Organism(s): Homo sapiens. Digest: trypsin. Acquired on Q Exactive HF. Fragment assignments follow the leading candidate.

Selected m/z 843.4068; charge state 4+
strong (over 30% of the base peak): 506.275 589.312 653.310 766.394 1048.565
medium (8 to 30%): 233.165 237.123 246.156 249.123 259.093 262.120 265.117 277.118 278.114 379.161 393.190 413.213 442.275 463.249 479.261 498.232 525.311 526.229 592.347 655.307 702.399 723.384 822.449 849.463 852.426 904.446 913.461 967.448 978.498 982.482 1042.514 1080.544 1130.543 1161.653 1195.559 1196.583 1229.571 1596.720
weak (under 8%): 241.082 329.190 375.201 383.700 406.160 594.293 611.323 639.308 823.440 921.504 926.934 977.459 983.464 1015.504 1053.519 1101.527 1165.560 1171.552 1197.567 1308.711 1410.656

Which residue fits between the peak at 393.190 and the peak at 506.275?
The gap equals 113.085 and corresponds to leucine or isoleucine (L/I), which has a residue mass of 113.084.

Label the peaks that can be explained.
y2 +AR at 246.156; y3 +M(ox) at 393.190; y4 +L at 506.275; y5 +M(ox) at 653.310; y6 +I at 766.394; y6(2+) at 383.700; y7 +F at 913.461; y8 +E at 1042.514; y9 +E at 1171.552; b4 at 479.261; b5 +I at 592.347; b6 +M at 723.384; b7 +E at 852.426; b8 +D at 967.448; b9 +L at 1080.544; b10 +D at 1195.559; b12 +TN at 1410.656; b14 +AD at 1596.720; b16(2+) +KQ at 926.934; b21(2+) at 1229.571; y3-CH4SO at 329.190; y4-CH4SO at 442.275; y5-CH4SO at 589.312; y6-CH4SO at 702.399; y7-CH4SO at 849.463; FEE internal at 406.160

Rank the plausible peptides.
VIEHIMEDLDTNADKQLSFEEFIM(ox)LM(ox)AR [confident, 99%]
Probably co-isolated: TYNFLPEFLVSTQK [z=2] - b2 at 265.117; b3 at 379.161; y4 at 463.249; b4 at 526.229; b5 at 639.308; y9 at 1048.565; y10 at 1161.653; y11 at 1308.711